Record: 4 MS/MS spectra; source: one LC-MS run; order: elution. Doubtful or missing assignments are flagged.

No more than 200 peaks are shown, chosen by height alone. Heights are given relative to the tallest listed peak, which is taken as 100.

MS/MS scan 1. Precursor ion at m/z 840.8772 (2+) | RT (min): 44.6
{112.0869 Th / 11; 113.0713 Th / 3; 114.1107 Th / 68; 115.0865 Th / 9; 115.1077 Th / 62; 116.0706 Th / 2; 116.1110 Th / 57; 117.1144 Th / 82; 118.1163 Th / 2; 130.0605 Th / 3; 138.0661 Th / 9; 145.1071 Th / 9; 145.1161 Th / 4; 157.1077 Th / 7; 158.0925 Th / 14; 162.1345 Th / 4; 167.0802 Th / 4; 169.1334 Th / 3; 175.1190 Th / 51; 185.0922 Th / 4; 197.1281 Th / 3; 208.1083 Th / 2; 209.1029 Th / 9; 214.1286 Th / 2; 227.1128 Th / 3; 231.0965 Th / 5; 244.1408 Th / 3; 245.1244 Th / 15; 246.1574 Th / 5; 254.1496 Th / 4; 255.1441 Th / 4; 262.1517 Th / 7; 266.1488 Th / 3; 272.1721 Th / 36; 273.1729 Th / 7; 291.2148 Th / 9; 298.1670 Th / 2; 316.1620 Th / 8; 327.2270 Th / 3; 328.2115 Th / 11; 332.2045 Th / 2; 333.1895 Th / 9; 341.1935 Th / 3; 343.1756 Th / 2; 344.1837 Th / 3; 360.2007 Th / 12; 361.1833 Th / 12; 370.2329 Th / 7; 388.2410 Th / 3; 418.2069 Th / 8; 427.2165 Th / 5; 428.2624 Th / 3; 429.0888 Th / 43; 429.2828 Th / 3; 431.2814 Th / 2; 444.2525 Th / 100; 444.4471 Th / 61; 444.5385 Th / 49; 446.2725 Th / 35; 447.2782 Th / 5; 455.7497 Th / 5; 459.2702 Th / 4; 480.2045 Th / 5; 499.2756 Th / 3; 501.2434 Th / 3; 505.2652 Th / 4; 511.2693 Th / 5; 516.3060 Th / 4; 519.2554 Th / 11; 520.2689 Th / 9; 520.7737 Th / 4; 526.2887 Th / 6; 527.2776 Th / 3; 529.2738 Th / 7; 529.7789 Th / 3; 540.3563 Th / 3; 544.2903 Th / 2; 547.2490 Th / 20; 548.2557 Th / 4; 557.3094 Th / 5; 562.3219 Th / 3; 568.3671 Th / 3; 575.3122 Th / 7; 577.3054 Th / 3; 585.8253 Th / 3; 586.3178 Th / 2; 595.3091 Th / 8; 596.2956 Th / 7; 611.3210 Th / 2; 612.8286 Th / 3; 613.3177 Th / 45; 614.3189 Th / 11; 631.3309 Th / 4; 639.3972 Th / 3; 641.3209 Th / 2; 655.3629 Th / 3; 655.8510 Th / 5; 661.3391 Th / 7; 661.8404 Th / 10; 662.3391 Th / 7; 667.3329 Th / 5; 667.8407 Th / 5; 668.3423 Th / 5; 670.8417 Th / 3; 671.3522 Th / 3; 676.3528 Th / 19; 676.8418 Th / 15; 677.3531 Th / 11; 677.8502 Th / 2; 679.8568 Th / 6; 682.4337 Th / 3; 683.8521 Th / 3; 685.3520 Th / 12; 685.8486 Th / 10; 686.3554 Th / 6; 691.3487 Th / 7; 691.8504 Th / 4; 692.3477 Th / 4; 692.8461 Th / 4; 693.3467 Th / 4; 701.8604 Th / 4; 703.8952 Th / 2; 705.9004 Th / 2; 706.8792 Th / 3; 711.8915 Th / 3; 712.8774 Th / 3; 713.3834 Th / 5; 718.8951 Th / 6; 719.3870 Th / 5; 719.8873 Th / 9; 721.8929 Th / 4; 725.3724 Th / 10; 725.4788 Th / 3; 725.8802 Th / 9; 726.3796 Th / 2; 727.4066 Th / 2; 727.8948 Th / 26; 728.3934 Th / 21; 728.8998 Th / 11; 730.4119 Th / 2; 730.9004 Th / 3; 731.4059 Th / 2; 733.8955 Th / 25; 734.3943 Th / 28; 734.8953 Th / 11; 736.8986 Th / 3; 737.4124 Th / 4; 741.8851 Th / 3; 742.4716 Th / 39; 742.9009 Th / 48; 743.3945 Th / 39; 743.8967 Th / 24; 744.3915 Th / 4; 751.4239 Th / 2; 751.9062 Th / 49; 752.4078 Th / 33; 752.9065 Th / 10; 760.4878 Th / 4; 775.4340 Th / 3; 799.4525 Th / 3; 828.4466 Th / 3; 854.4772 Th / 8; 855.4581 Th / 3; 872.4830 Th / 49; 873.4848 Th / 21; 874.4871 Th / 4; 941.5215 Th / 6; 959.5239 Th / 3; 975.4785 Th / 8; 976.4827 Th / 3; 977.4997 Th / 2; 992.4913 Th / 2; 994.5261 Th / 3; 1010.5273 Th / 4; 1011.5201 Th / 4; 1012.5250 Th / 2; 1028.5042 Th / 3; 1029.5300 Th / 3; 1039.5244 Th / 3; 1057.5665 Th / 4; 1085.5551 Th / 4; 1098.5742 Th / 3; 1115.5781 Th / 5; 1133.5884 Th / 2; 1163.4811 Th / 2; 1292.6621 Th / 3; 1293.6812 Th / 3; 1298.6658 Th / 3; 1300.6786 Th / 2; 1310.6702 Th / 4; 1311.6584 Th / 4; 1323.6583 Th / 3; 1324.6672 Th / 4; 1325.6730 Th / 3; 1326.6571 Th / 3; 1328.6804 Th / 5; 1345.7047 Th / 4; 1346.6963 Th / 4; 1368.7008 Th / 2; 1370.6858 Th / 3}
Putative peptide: [+144.1021]-S[+79.9663]RSSS[+79.9663]PVTELASR
Probability correct: 0.95
Also possible: nothing close
Formula: C59[13C]3H111N20[15N]O29P2
Calculated monoisotopic mass: 1679.7403 Da
Matched intensity: 31%
Organism: Homo sapiens
Measured neutral mass: 1679.740 Da
Ions assigned:
mz,ion
175.1190,y1
262.1517,y2
333.1895,y3
446.2725,y4
575.3122,y5
676.3528,y6
775.4340,y7
872.4830,y8
157.1077,y1-H2O
158.0925,y1-NH3
244.1408,y2-H2O
245.1244,y2-NH3
316.1620,y3-NH3
428.2624,y4-H2O
557.3094,y5-H2O
854.4772,y8-H2O
855.4581,y8-NH3
941.5215,y9-H3PO4
1115.5781,y11-H3PO4
370.2329,b2-H3PO4
544.2903,b4-H3PO4
344.1837,internal-TEL
427.2165,internal-PVTE
112.0869,imm(R-NH3)
145.1071,intact tag
114.1107,reporter ion
115.1077,reporter ion
116.1110,reporter ion
117.1144,reporter ion
118.1163,reporter ion isotope
447.2782,y4 isotope
677.3531,y6 isotope
873.4848,y8 isotope
874.4871,y8 2nd isotope

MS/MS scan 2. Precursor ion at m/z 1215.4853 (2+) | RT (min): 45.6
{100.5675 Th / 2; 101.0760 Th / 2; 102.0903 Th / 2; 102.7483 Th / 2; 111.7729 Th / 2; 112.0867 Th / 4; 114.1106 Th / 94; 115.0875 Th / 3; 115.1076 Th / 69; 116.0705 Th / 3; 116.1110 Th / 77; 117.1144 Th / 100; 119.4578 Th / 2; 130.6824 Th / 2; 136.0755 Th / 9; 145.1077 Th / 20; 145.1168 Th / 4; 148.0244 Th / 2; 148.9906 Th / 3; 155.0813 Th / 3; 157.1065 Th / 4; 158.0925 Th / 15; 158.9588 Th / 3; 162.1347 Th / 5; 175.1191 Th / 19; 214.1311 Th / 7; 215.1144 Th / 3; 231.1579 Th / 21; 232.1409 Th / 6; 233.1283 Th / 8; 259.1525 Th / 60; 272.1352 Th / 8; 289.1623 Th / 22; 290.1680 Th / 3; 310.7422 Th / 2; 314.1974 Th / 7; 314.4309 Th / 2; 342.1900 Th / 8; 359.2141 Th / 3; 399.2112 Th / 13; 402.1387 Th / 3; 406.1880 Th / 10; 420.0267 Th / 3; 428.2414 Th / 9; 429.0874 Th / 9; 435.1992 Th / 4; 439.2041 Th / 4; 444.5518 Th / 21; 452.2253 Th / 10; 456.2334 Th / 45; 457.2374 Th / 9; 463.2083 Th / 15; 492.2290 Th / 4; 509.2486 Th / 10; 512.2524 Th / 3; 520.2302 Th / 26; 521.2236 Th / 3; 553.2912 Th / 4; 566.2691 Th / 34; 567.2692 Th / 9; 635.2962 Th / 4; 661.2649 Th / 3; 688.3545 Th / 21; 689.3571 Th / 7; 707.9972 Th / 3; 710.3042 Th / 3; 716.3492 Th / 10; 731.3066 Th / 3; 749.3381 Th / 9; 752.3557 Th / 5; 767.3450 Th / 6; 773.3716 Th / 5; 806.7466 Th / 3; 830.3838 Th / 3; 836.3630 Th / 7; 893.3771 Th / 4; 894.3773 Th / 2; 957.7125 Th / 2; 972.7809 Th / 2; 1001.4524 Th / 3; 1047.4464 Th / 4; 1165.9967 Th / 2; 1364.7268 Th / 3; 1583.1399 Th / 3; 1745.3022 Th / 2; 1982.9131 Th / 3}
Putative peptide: [+144.1021]-NM[+15.9949]GGPYGGGNYGPGGSGGS[+79.9663]GGYGGR
Probability correct: 0.55
Also possible: [+144.1021]-NM[+15.9949]GGPYGGGNYGPGGS[+79.9663]GGSGGYGGR, 0.40
The site of the modification is ambiguous.
Organism: Homo sapiens
Measured neutral mass: 2428.956 Da
Ions assigned (top candidate):
mz,ion
175.1191,y1
232.1409,y2
289.1623,y3
452.2253,y4
509.2486,y5
566.2691,y6
259.1525,b1
406.1880,b2
463.2083,b3
520.2302,b4
157.1065,y1-H2O
158.0925,y1-NH3
214.1311,y2-H2O
215.1144,y2-NH3
272.1352,y3-NH3
635.2962,y7-H3PO4
749.3381,y9-H3PO4
836.3630,y10-H3PO4
342.1900,b2-CH4SO
399.2112,b3-CH4SO
456.2334,b4-CH4SO
553.2912,b5-CH4SO
716.3492,b6-CH4SO
773.3716,b7-CH4SO
830.3838,b8-CH4SO
1001.4524,b10-CH4SO
1047.4464,b10-H2O
231.1579,a1
492.2290,a4
155.0813,internal-GP
112.0867,imm(R-NH3)
136.0755,imm(Y)
145.1077,intact tag
114.1106,reporter ion
115.1076,reporter ion
116.1110,reporter ion
117.1144,reporter ion
290.1680,y3 isotope
457.2374,b4-CH4SO isotope
567.2692,y6 isotope

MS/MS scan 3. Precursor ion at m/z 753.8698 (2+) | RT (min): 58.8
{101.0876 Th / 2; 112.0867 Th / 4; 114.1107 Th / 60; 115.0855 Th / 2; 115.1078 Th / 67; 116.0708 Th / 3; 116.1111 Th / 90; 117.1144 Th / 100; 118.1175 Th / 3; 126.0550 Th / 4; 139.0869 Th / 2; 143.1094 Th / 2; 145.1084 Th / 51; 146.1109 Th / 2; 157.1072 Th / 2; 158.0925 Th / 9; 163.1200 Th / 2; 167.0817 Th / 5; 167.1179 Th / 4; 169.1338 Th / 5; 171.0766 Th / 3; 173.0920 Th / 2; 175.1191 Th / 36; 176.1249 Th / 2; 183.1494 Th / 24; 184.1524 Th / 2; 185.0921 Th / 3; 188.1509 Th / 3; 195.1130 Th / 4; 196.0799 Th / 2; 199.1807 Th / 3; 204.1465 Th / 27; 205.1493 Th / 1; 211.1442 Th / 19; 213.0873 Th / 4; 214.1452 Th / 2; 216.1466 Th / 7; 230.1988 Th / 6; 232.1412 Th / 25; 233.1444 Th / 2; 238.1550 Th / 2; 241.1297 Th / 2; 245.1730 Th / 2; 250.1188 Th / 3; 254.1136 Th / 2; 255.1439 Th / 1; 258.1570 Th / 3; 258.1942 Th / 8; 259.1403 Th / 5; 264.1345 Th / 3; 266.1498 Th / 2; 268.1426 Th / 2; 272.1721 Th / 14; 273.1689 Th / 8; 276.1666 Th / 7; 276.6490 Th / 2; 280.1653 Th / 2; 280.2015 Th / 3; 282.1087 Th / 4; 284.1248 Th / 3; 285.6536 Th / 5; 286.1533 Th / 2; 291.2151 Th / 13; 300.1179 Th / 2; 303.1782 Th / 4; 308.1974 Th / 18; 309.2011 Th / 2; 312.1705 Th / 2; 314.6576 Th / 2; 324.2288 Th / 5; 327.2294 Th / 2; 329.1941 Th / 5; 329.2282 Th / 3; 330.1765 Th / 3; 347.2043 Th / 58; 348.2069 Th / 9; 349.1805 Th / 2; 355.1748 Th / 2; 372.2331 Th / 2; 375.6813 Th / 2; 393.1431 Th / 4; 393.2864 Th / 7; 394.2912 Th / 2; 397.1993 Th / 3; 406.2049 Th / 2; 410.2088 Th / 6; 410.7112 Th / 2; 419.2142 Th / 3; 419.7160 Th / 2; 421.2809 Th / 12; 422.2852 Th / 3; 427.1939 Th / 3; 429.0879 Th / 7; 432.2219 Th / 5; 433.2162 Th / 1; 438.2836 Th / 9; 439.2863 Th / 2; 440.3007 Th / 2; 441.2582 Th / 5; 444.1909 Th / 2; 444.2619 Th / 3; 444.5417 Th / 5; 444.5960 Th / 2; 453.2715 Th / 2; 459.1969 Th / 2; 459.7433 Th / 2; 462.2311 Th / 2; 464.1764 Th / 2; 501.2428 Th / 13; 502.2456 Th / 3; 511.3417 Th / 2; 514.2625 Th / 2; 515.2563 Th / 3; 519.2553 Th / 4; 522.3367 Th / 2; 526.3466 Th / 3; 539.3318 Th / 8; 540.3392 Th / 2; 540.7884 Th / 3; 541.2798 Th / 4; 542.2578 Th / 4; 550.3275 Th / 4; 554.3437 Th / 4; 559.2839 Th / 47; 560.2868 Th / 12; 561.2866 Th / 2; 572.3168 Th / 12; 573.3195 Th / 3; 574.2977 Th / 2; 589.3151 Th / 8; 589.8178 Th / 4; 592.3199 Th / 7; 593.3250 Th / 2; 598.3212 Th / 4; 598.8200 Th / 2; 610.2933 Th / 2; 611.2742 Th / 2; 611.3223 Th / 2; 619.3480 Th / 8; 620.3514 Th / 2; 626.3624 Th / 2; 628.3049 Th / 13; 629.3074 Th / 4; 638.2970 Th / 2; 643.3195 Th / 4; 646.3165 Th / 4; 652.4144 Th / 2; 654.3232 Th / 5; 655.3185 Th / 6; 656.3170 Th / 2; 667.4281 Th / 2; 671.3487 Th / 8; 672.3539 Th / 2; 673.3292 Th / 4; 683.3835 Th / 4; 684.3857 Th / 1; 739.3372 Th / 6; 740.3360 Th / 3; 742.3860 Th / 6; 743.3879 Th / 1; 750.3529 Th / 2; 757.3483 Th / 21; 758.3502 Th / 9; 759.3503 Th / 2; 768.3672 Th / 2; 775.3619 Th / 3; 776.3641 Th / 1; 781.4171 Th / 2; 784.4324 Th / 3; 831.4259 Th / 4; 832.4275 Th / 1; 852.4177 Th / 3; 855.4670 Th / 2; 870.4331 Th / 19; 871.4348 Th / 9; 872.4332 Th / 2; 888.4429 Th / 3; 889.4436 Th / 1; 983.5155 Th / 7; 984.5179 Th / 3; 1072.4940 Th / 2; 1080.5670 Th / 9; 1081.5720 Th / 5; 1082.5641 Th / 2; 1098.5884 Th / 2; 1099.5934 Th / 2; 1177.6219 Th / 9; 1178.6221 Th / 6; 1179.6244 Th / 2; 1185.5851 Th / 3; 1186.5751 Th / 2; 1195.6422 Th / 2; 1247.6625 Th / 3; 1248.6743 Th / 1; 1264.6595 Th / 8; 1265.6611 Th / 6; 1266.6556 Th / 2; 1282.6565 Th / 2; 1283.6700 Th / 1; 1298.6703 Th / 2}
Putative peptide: [+144.1021]-SPPLLES[+79.9663]PDATR
Probability correct: 0.99
Also possible: nothing close
Formula: C59[13C]3H104N16[15N]O24P
Calculated monoisotopic mass: 1505.7249 Da
Matched intensity: 67%
Organism: Homo sapiens
Measured neutral mass: 1505.725 Da
Ions assigned:
mz,ion
175.1191,y1
276.1666,y2
347.2043,y3
462.2311,y4
559.2839,y5
638.2970,y11²⁺
232.1412,b1
329.1941,b2
539.3318,b4
652.4144,b5
157.1072,y1-H2O
158.0925,y1-NH3
258.1570,y2-H2O
259.1403,y2-NH3
330.1765,y3-NH3
542.2578,y5-NH3
628.3049,y6-H3PO4
314.6576,y6-H3PO4²⁺
757.3483,y7-H3PO4
870.4331,y8-H3PO4
983.5155,y9-H3PO4
1080.5670,y10-H3PO4
540.7884,y10-H3PO4²⁺
1177.6219,y11-H3PO4
589.3151,y11-H3PO4²⁺
204.1465,a1
511.3417,a4
167.1179,internal-PP-CO
173.0920,internal-AT
183.1494,internal-PL-CO
185.0921,internal-PD-CO
195.1130,internal-PP
211.1442,internal-PL
213.0873,internal-PD
284.1248,internal-PDA
308.1974,internal-PPL
324.2288,internal-PLL
421.2809,internal-PPLL
453.2715,internal-PLLE
550.3275,internal-PPLLE
112.0867,imm(R-NH3)
145.1084,intact tag
114.1107,reporter ion
115.1078,reporter ion
116.1111,reporter ion
117.1144,reporter ion
118.1175,reporter ion isotope
146.1109,intact tag isotope
176.1249,y1 isotope
184.1524,internal-PL-CO isotope
205.1493,a1 isotope
233.1444,b1 isotope
309.2011,internal-PPL isotope
348.2069,y3 isotope
422.2852,internal-PPLL isotope
540.3392,b4 isotope
560.2868,y5 isotope
561.2866,y5 2nd isotope
589.8178,y11-H3PO4²⁺ isotope
629.3074,y6-H3PO4 isotope
758.3502,y7-H3PO4 isotope
759.3503,y7-H3PO4 2nd isotope
871.4348,y8-H3PO4 isotope
872.4332,y8-H3PO4 2nd isotope
984.5179,y9-H3PO4 isotope
1081.5720,y10-H3PO4 isotope
1082.5641,y10-H3PO4 2nd isotope
1178.6221,y11-H3PO4 isotope
1179.6244,y11-H3PO4 2nd isotope

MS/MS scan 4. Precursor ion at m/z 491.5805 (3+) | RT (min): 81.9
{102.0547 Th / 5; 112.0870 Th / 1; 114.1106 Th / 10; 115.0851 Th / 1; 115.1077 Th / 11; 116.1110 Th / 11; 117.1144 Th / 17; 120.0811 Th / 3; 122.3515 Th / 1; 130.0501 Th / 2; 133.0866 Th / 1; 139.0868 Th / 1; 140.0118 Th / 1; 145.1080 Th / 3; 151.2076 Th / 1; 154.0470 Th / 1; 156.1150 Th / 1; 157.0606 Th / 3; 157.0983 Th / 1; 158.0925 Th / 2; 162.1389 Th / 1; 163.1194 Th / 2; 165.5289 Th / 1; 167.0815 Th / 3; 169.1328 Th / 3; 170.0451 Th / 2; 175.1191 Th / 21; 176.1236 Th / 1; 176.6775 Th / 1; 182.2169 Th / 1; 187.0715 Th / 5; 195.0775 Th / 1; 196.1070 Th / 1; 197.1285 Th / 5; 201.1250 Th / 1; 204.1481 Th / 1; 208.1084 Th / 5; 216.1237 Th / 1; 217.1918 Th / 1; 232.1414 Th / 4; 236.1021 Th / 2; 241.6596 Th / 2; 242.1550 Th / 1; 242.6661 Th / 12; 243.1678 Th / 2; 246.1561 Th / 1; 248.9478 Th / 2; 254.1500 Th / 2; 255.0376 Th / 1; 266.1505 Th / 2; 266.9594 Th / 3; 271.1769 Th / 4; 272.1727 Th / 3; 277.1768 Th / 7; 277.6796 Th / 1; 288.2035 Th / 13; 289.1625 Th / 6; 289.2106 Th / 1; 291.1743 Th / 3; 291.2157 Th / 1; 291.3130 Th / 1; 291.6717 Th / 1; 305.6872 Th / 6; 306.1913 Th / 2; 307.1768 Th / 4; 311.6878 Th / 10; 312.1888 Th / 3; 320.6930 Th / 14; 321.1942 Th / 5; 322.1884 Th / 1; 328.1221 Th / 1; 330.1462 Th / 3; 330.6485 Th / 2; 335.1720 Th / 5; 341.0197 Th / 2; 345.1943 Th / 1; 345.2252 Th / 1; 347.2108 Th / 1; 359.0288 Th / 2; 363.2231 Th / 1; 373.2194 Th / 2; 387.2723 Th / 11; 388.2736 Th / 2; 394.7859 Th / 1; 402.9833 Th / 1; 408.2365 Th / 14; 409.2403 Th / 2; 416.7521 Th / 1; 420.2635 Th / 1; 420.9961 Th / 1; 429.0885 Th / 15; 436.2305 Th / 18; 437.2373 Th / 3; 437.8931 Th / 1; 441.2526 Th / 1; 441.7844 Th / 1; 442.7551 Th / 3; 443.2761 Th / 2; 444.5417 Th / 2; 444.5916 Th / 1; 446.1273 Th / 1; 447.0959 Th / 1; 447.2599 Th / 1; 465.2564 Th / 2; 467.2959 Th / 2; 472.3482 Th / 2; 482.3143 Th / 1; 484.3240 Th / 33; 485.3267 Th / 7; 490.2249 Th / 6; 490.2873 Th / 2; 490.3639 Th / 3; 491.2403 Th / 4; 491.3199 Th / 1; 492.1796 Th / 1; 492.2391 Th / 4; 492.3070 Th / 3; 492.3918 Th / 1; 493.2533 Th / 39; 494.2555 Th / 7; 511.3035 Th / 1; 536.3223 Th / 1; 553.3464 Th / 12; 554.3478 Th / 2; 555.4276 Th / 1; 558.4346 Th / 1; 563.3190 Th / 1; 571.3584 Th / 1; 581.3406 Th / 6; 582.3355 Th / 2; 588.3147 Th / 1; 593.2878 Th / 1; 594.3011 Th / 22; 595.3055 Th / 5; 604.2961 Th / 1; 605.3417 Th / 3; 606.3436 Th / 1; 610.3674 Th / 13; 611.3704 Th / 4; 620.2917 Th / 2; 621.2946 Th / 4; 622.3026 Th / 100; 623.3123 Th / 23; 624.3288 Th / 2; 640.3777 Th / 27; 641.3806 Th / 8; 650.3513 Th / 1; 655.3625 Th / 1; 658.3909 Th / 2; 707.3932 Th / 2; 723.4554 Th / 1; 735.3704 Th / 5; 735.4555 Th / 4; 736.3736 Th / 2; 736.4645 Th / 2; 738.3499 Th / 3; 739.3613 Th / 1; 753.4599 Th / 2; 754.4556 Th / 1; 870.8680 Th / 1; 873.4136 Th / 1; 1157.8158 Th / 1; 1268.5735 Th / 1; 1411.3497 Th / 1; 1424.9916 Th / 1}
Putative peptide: [+144.1021]-SGFGEISS[+79.9663]PVIR
Probability correct: 0.99
Also possible: nothing close
Formula: C59[13C]3H102N16[15N]O22P
Calculated monoisotopic mass: 1471.7194 Da
Matched intensity: 70%
Organism: Homo sapiens
Measured neutral mass: 1471.720 Da
Ions assigned:
mz,ion
175.1191,y1
288.2035,y2
387.2723,y3
484.3240,y4
242.6661,y4²⁺
738.3499,y6
621.2946,y11²⁺
232.1414,b1
289.1625,b2
436.2305,b3
493.2533,b4
622.3026,b5
158.0925,y1-NH3
271.1769,y2-NH3
467.2959,y4-NH3
553.3464,y5-H3PO4
277.1768,y5-H3PO4²⁺
640.3777,y6-H3PO4
320.6930,y6-H3PO4²⁺
753.4599,y7-H3PO4
204.1481,a1
408.2365,a3
465.2564,a4
594.3011,a5
169.1328,internal-PV-CO
187.0715,internal-GE
197.1285,internal-PV
201.1250,internal-IS
255.0376,internal-SS[+79.9663]
102.0547,imm(E)
112.0870,imm(R-NH3)
120.0811,imm(F)
145.1080,intact tag
114.1106,reporter ion
115.1077,reporter ion
116.1110,reporter ion
117.1144,reporter ion
176.1236,y1 isotope
243.1678,y4²⁺ isotope
277.6796,y5-H3PO4²⁺ isotope
289.2106,y2 isotope
321.1942,y6-H3PO4²⁺ isotope
388.2736,y3 isotope
409.2403,a3 isotope
437.2373,b3 isotope
485.3267,y4 isotope
494.2555,b4 isotope
554.3478,y5-H3PO4 isotope
595.3055,a5 isotope
623.3123,b5 isotope
641.3806,y6-H3PO4 isotope
739.3613,y6 isotope
754.4556,y7-H3PO4 isotope

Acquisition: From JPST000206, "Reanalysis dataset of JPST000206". The origin of the sample is Homo sapiens. Recorded for this sample: strain: HCT116; material: cells; extract: IMAC phosphopeptide enrichment; itraq mix: metastatic clone (116, 117) and non-metastatic parent clone (114, 115). Cleaved with trypsin. The instrument was LTQ Orbitrap Velos.